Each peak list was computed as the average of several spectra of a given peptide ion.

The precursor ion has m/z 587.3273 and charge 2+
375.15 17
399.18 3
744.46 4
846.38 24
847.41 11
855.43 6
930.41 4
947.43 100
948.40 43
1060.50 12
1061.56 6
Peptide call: LLTDNLESIR
ID confidence: strong
Monoisotopic mass: 1172.6401 Da
Order not fixed by the main ion series: D4-E7, S8-R10
Peak labels:
mz,ion
375.15,y3
846.38,y7
847.41,y7 iso1
930.41,y8-NH3
947.43,y8
948.40,y8 iso1
1060.50,y9
1061.56,y9 iso1

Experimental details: Derived from Zea mays. MS/MS fragmentation: HCD. Fragments were measured at unit resolution, so match them within 0.5 m/z.